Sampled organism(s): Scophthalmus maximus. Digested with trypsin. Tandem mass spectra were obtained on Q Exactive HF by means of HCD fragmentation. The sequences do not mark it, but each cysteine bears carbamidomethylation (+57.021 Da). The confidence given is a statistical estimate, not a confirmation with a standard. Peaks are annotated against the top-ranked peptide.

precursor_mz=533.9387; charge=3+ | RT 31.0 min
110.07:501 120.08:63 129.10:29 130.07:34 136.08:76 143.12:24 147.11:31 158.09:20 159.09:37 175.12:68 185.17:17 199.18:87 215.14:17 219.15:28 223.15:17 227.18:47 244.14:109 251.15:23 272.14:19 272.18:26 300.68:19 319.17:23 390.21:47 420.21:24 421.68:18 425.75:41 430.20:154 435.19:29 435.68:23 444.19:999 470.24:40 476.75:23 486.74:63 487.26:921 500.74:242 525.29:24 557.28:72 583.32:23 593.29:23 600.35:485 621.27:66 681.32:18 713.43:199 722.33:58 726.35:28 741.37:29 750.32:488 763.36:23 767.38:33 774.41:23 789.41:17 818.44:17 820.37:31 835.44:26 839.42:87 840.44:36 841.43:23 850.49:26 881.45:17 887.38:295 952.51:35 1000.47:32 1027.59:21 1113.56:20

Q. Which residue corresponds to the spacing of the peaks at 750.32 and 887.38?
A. The separation is 137.06, consistent with histidine (H) at residue mass 137.06.

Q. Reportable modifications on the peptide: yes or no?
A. No modification to report.

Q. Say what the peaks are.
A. 175.12 -> y1 +R, 319.17 -> y3 +SG, 390.21 -> y4 +A, 487.26 -> y5 +P, 244.14 -> y5^2+, 600.35 -> y6 +L, 300.68 -> y6^2+, 713.43 -> y7 +I, 850.49 -> y8 +H, 425.75 -> y8^2+, 272.14 -> b2 +RD, 621.27 -> b4 +YW, 750.32 -> b5 +E, 887.38 -> b6 +H, 444.19 -> b6^2+, 1000.47 -> b7 +I, 500.74 -> b7^2+, 557.28 -> b8^2+ +L, 158.09 -> y1-NH3, 470.24 -> y5-NH3, 583.32 -> y6-NH3, 435.68 -> b6-NH3^2+, 593.29 -> a4, 722.33 -> a5, 199.18 -> int. IL-CO, 223.15 -> int. HI-CO, 227.18 -> int. IL, 251.15 -> int. HI, 110.07 -> imm(H), 136.08 -> imm(Y), 159.09 -> imm(W)

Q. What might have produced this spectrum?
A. RDYWEHILPASGR
Match confidence: 0.99

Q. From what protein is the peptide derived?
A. Hcy-binding domain-containing protein (F2P81_014125, A0A6A4SN23), residues 383 to 395 (other genes whose proteins hold it: 1).

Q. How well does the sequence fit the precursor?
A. Theoretical m/z 533.9391; mass error -0.7 ppm.

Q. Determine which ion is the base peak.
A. m/z 444.19 is due to b6^2+, that is, the first 6 residues (RDYWEH), charge 2+.